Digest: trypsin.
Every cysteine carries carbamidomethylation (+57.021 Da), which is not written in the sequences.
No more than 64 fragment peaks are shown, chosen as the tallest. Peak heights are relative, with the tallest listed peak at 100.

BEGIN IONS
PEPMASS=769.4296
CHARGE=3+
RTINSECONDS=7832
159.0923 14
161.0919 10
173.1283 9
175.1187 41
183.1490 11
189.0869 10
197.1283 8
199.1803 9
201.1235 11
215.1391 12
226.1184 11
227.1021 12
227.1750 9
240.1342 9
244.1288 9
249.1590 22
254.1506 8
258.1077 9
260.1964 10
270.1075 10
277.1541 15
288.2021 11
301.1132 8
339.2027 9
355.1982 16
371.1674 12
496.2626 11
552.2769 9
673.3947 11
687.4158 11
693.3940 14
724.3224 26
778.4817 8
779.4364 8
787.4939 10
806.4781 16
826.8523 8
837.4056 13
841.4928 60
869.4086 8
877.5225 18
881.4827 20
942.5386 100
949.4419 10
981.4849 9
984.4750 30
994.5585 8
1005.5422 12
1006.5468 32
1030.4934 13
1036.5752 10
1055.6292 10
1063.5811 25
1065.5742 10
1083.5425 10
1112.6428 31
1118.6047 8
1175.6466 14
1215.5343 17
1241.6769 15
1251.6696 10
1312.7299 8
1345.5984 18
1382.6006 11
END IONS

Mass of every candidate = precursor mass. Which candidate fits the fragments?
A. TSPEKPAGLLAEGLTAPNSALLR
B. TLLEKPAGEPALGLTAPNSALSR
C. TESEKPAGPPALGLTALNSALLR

Candidate A, TSPEKPAGLLAEGLTAPNSALLR. Matching b and y ions: 14 for A, 3 for B and 3 for C.

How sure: secure, 99%
Fragment ions: 175.12 (y1) | 288.20 (y2) | 673.39 (y6) | 841.49 (y8) | 942.54 (y9) | 1055.63 (y10) | 1112.64 (y11) | 1241.68 (y12) | 1312.73 (y13) | 189.09 (b2) | 881.48 (b9) | 994.56 (b10) | 1065.57 (b11) | 1251.67 (b13) | 161.09 (a2) | 226.12 (int. PAG) | 258.11 (int. AEG) | 339.20 (int. PAGL) | 355.20 (int. PEK)